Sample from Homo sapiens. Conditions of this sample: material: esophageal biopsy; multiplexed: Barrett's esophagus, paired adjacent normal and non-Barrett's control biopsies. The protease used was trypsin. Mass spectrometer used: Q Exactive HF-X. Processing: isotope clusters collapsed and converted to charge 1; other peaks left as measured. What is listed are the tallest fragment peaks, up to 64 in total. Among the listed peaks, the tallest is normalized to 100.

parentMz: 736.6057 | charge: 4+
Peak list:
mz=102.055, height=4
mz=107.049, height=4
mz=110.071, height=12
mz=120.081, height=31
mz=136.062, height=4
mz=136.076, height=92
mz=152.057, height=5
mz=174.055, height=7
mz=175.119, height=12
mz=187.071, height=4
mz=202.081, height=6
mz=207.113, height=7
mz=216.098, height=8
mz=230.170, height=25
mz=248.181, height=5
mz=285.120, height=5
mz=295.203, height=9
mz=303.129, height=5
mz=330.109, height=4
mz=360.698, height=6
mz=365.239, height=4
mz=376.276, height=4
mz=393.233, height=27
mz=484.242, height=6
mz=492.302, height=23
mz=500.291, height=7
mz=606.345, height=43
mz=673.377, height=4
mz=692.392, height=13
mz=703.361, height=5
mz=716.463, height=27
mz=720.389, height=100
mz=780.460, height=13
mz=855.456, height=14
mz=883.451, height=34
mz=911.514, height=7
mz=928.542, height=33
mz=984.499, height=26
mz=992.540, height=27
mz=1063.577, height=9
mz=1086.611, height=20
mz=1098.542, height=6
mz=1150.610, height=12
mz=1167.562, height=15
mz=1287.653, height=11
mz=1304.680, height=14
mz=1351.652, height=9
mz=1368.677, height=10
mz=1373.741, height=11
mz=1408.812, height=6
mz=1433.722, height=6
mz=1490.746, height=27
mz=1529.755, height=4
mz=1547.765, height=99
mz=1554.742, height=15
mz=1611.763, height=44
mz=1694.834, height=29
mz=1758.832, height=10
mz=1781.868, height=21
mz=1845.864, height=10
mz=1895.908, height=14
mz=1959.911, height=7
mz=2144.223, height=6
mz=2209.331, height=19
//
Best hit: [TMT6plex]-YVNNYTNSFGGEW[Dioxidation]SAPDTM[Oxidation]K[TMT6plex]R
Chance of being right: 90%
Modifications: a TMT 6/10/11-plex tag on the N-terminus, dioxidation on W13, oxidation on M19 and a TMT 6/10/11-plex tag on K20 | Chemical formula: C123[13C]8H193N31[15N]2O42S | Explained intensity: 87% | Cleavages seen: 16 of 20 | Taxon: Homo sapiens | Precursor neutral mass: 2942.394 Da
Peak annotations: 102.06 [imm(E)], 120.08 [imm(F)], 136.08 [imm(Y)], 175.12 [y(1)], 187.07 [int(GE)], 202.08 [int(NS)], 216.10 [int(TN)], 230.17 [tag ion], 285.12 [int(TNS-H2O)], 303.13 [int(TNS)], 365.24 [a(1)], 393.23 [b(1)], 492.30 [b(2)], 606.35 [b(3)], 692.39 [a(4)], 703.36 [b(4)-NH3], 716.46 [y(4)-CH4SO], 720.39 [b(4)], 780.46 [y(4)], 855.46 [a(5)], 883.45 [b(5)], 928.54 [y(6)-CH4SO], 984.50 [b(6)], 992.54 [y(6)], 1063.58 [y(7)], 1086.61 [y(8)-CH4SO], 1098.54 [b(7)], 1150.61 [y(8)], 1167.56 [b(8)-H2O], 1304.68 [y(9)-CH4SO], 1351.65 [y(9)-NH3], 1368.68 [y(9)], 1433.72 [y(10)-CH4SO], 1490.75 [y(11)-CH4SO], 1547.77 [y(12)-CH4SO], 1554.74 [y(11)], 1611.76 [y(12)], 1694.83 [y(13)-CH4SO], 1758.83 [y(13)], 1781.87 [y(14)-CH4SO], 1845.86 [y(14)], 1895.91 [y(15)-CH4SO], 1959.91 [y(15)]